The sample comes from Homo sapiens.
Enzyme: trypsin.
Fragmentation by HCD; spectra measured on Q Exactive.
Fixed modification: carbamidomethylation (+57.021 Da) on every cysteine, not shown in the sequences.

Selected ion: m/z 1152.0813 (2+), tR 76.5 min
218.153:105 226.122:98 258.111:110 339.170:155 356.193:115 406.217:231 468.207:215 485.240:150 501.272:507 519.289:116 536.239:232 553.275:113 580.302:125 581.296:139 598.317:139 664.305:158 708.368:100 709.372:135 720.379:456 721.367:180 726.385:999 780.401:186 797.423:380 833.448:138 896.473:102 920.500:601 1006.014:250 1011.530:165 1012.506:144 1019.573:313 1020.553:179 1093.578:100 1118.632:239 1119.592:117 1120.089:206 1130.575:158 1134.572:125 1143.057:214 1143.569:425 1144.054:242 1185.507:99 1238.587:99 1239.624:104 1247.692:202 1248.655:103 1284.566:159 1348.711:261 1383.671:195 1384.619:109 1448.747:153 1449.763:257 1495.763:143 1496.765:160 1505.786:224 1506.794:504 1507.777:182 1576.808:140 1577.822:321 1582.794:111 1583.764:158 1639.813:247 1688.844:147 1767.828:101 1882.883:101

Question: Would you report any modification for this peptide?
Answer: Nope.

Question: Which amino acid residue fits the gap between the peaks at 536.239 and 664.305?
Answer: For a gap of 128.066, the match is glutamine (Q), with residue mass 128.059.

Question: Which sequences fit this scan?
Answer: YEKDQGSFTEVVSISNLGMAK (very strong)

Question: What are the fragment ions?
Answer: 218.15 y2, 406.22 y4, 519.29 y5, 720.38 y7, 833.45 y8, 920.50 y9, 1019.57 y10, 1118.63 y11, 1348.71 y13, 1495.76 y14, 1582.79 y15, 1639.81 y16, 1006.01 y19^2+, 536.24 b4, 664.31 b5, 1185.51 b10, 1284.57 b11, 1583.76 b14, 501.27 y10-18^2+, 1767.83 b16-17, 1143.06 prec-18^2+, 1143.57 prec-17^2+, 1496.77 y14 M+1

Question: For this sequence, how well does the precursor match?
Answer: +14.3 ppm, based on a calculated m/z of 1152.0648.

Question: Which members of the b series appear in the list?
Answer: b4, b5, b10, b11 and b14.

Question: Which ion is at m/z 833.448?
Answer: The identity of the m/z 833.448 peak is y8: the last 8 residues (ISNLGMAK), charge 1+.

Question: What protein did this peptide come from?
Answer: Cation-independent mannose-6-phosphate receptor (IGF2R, P11717), residues 834 to 854.